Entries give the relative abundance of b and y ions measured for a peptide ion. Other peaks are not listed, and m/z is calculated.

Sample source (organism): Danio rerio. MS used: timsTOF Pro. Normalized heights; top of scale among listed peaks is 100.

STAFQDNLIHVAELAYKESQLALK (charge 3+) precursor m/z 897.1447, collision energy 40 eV
m/z = 260.124; ab = 44.8; ann = b3+
m/z = 260.197; ab = 26.4; ann = y2+
m/z = 331.234; ab = 65.5; ann = y3+
m/z = 407.193; ab = 24.1; ann = b4+
m/z = 444.318; ab = 21.8; ann = y4+
m/z = 535.251; ab = 54.0; ann = b5+
m/z = 540.308; ab = 82.8; ann = y9++
m/z = 572.377; ab = 43.7; ann = y5+
m/z = 575.827; ab = 100.0; ann = y10++
m/z = 613.812; ab = 31.0; ann = b11++
m/z = 632.369; ab = 36.8; ann = y11++
m/z = 649.330; ab = 12.6; ann = b12++
m/z = 650.278; ab = 44.8; ann = b6+
m/z = 659.409; ab = 28.7; ann = y6+
m/z = 713.852; ab = 39.1; ann = b13++
m/z = 732.409; ab = 78.2; ann = y13++
m/z = 770.394; ab = 57.5; ann = b14++
m/z = 781.943; ab = 31.0; ann = y14++
m/z = 788.451; ab = 28.7; ann = y7+
m/z = 805.912; ab = 59.8; ann = b15++
m/z = 850.473; ab = 27.6; ann = y15++
m/z = 877.405; ab = 57.5; ann = b8+
m/z = 907.015; ab = 93.1; ann = y16++
m/z = 916.546; ab = 50.6; ann = y8+
m/z = 990.489; ab = 11.5; ann = b9+
m/z = 1016.013; ab = 60.9; ann = b18++
m/z = 1020.578; ab = 26.4; ann = y18++
m/z = 1059.529; ab = 50.6; ann = b19++
m/z = 1078.092; ab = 79.3; ann = y19++
m/z = 1079.609; ab = 62.1; ann = y9+
m/z = 1123.558; ab = 42.5; ann = b20++
m/z = 1142.121; ab = 39.1; ann = y20++
m/z = 1150.647; ab = 14.9; ann = y10+
m/z = 1215.619; ab = 21.8; ann = b22++
m/z = 1215.655; ab = 56.3; ann = y21++
m/z = 1251.174; ab = 24.1; ann = y22++
m/z = 1263.731; ab = 11.5; ann = y11+
m/z = 1392.773; ab = 29.9; ann = y12+

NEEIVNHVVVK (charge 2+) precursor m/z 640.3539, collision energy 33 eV
m/z = 244.093; ab = 31.2; ann = b2+
m/z = 246.181; ab = 14.7; ann = y2+
m/z = 345.250; ab = 12.4; ann = y3+
m/z = 373.135; ab = 100.0; ann = b3+
m/z = 444.318; ab = 10.7; ann = y4+
m/z = 486.219; ab = 19.4; ann = b4+
m/z = 581.377; ab = 23.4; ann = y5+
m/z = 585.288; ab = 9.5; ann = b5+
m/z = 695.420; ab = 19.7; ann = y6+
m/z = 699.331; ab = 7.5; ann = b6+
m/z = 794.488; ab = 14.7; ann = y7+
m/z = 836.390; ab = 12.7; ann = b7+
m/z = 907.572; ab = 2.9; ann = y8+
m/z = 935.458; ab = 14.7; ann = b8+
m/z = 1034.526; ab = 7.8; ann = b9+
m/z = 1036.615; ab = 9.0; ann = y9+
m/z = 1133.595; ab = 12.4; ann = b10+
m/z = 1165.658; ab = 3.2; ann = y10+

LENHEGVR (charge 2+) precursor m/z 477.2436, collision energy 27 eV
m/z = 274.187; ab = 50.7; ann = y2+
m/z = 331.209; ab = 61.2; ann = y3+
m/z = 357.177; ab = 52.2; ann = b3+
m/z = 460.251; ab = 100.0; ann = y4+
m/z = 494.236; ab = 29.9; ann = b4+
m/z = 597.310; ab = 74.6; ann = y5+
m/z = 623.278; ab = 31.3; ann = b5+
m/z = 680.300; ab = 13.4; ann = b6+
m/z = 711.353; ab = 65.7; ann = y6+
m/z = 779.368; ab = 29.9; ann = b7+
m/z = 840.396; ab = 89.6; ann = y7+

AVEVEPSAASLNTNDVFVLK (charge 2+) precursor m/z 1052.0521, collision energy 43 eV
m/z = 260.197; ab = 3.8; ann = y2+
m/z = 300.155; ab = 22.0; ann = b3+
m/z = 359.265; ab = 12.3; ann = y3+
m/z = 399.224; ab = 48.3; ann = b4+
m/z = 506.334; ab = 19.1; ann = y4+
m/z = 528.266; ab = 100.0; ann = b5+
m/z = 605.402; ab = 14.0; ann = y5+
m/z = 625.319; ab = 21.2; ann = b6+
m/z = 712.351; ab = 21.2; ann = b7+
m/z = 720.429; ab = 9.7; ann = y6+
m/z = 783.388; ab = 3.8; ann = b8+
m/z = 834.472; ab = 8.1; ann = y7+
m/z = 854.425; ab = 3.8; ann = b9+
m/z = 935.520; ab = 5.1; ann = y8+
m/z = 941.457; ab = 9.7; ann = b10+
m/z = 1049.563; ab = 16.9; ann = y9+
m/z = 1054.542; ab = 16.1; ann = b11+
m/z = 1249.679; ab = 16.9; ann = y11+
m/z = 1320.716; ab = 11.9; ann = y12+
m/z = 1391.753; ab = 3.8; ann = y13+

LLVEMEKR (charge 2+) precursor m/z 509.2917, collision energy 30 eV
m/z = 227.175; ab = 18.5; ann = b2+
m/z = 303.214; ab = 28.0; ann = y2+
m/z = 326.244; ab = 16.1; ann = b3+
m/z = 432.257; ab = 19.9; ann = y3+
m/z = 455.286; ab = 5.1; ann = b4+
m/z = 563.297; ab = 29.2; ann = y4+
m/z = 586.327; ab = 8.2; ann = b5+
m/z = 692.340; ab = 29.7; ann = y5+
m/z = 791.408; ab = 100.0; ann = y6+
m/z = 904.492; ab = 18.0; ann = y7+

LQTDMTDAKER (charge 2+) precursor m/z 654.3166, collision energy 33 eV
m/z = 242.150; ab = 80.6; ann = b2+
m/z = 343.198; ab = 100.0; ann = b3+
m/z = 432.257; ab = 46.9; ann = y3+
m/z = 458.225; ab = 68.4; ann = b4+
m/z = 503.294; ab = 62.3; ann = y4+
m/z = 589.265; ab = 59.2; ann = b5+
m/z = 618.321; ab = 54.1; ann = y5+
m/z = 690.313; ab = 39.8; ann = b6+
m/z = 719.368; ab = 63.3; ann = y6+
m/z = 850.409; ab = 36.7; ann = y7+
m/z = 965.436; ab = 24.5; ann = y8+
m/z = 1066.483; ab = 31.6; ann = y9+

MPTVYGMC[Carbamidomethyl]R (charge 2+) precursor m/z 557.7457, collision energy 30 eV
m/z = 229.101; ab = 10.7; ann = b2+
m/z = 330.148; ab = 39.3; ann = b3+
m/z = 335.150; ab = 16.1; ann = y2+
m/z = 429.217; ab = 12.8; ann = b4+
m/z = 466.190; ab = 15.3; ann = y3+
m/z = 523.212; ab = 100.0; ann = y4+
m/z = 592.280; ab = 12.4; ann = b5+
m/z = 649.301; ab = 12.8; ann = b6+
m/z = 686.275; ab = 67.8; ann = y5+
m/z = 780.342; ab = 10.7; ann = b7+
m/z = 785.343; ab = 32.2; ann = y6+
m/z = 886.391; ab = 28.5; ann = y7+
m/z = 983.444; ab = 7.8; ann = y8+